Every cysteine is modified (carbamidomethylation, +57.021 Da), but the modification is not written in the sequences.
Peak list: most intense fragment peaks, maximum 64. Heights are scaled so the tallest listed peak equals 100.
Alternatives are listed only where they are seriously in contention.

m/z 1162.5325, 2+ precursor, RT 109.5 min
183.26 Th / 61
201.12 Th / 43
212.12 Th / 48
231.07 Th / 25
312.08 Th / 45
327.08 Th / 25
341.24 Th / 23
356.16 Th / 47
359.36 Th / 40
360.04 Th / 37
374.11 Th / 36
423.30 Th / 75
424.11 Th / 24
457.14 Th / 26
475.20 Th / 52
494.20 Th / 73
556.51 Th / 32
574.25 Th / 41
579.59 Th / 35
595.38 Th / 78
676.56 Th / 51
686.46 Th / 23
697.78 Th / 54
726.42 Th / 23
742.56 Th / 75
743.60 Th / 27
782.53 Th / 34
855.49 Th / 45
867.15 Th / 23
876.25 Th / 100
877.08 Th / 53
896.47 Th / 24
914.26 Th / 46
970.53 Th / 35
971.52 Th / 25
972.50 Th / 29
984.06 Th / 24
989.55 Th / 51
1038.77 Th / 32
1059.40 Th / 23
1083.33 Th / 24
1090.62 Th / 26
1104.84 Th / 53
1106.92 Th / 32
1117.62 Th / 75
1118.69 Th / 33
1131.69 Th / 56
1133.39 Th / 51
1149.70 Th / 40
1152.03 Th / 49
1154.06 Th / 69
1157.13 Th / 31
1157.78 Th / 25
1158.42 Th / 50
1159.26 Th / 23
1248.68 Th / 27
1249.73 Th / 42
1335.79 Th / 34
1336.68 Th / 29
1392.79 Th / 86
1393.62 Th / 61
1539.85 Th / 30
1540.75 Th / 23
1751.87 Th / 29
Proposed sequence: VTEEDPNFGSMFDLFTATFR
Match probability: 0.99
Next best: none in contention
Precursor mass error: +1.6 ppm | Taxon: Methylorubrum extorquens | Precursor neutral mass: 2323.050 Da
What each peak is:
y3+ 423.30
y4+ 494.20
y5+ 595.38
y6+ 742.56
y7+ 855.49
y8+ 970.53
y9+ 1117.62
y10+ 1248.68
y11+ 1335.79
y12+ 1392.79
y13+ 1539.85
y15++ 876.25
b2+ 201.12
b5+ 574.25
b9+ 989.55
y15-H2O++ 867.15
b2-H2O+ 183.26
b9-NH3+ 972.50
b10-NH3+ 1059.40
y3+ isotope 424.11
y6+ isotope 743.60
y9+ isotope 1118.69
y12+ isotope 1393.62
y13+ isotope 1540.75

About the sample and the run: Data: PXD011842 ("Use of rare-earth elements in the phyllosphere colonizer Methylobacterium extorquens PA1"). The sample is from Methylorubrum extorquens PA1. Proteolysis was carried out with trypsin. Fragmentation: HCD; instrument: Orbitrap Fusion. Low-resolution MS/MS; allow 0.5 m/z on fragment masses.